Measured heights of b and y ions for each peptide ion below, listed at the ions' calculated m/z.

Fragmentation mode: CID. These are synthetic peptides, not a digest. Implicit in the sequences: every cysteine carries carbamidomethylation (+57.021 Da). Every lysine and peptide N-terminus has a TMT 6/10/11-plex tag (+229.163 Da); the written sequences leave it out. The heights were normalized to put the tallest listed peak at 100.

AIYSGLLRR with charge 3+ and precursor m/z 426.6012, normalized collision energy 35
175.1190:36 "y1"
222.6557:4 "y3²⁺"
279.1977:5 "y4²⁺"
301.2073:10 "b1"
307.7085:7 "y5²⁺"
331.2201:7 "y2"
351.2245:8 "y6²⁺"
414.2914:53 "b2"
432.7561:3 "y7²⁺"
444.3041:15 "y3"
489.2982:11 "y8²⁺"
552.3423:100 "b8²⁺"
557.3882:2 "y4"
577.3547:33 "b3"
614.4097:5 "y5"
664.3867:7 "b4"
701.4417:3 "y6"
721.4082:33 "b5"
834.4922:11 "b6"
947.5764:6 "b7"

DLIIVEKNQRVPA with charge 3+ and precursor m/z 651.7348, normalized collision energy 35
187.1077:6 "y2"
345.1971:52 "b1"
442.2773:10 "y4"
458.2812:32 "b2"
521.3220:64 "y7²⁺"
570.3358:16 "y5"
571.3653:71 "b3"
585.8433:19 "y8²⁺"
635.4128:71 "b7²⁺"
684.4493:64 "b4"
692.4342:58 "b8²⁺"
748.4615:45 "y11²⁺"
756.4635:55 "b9²⁺"
783.5178:26 "b5"
805.0035:100 "y12²⁺"
834.5141:19 "b10²⁺"
884.0483:19 "b11²⁺"
912.5604:35 "b6"
1041.6366:6 "y7"
1170.6792:6 "y8"
1269.7477:3 "y9"

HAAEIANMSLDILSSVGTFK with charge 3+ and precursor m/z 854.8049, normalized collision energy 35
376.2757:25 "y1"
468.7587:4 "b7²⁺"
523.3442:26 "y2"
534.2789:4 "b8²⁺"
577.7949:4 "b9²⁺"
624.3918:27 "y3"
634.3370:3 "b10²⁺"
638.3459:3 "b4"
648.3741:1 "y10²⁺"
681.4133:100 "y4"
691.8504:51 "b11²⁺"
748.4321:66 "y12²⁺"
751.4300:5 "b5"
780.4817:19 "y5"
804.9345:71 "b13²⁺"
813.9523:5 "y13²⁺"
822.4671:14 "b6"
867.5137:16 "y6"
891.9665:5 "b15²⁺"
906.4924:1 "y15²⁺"
936.5101:11 "b7"
941.5007:16 "b16²⁺"
954.5458:22 "y7"
970.0115:47 "b17²⁺"
1020.5353:45 "b18²⁺"
1067.5505:18 "b8"
1094.0695:33 "b19²⁺"
1180.7139:1 "y9"
1267.6666:3 "b10"
1295.7408:3 "y10"
1382.6936:3 "b11"
1495.8569:1 "y12"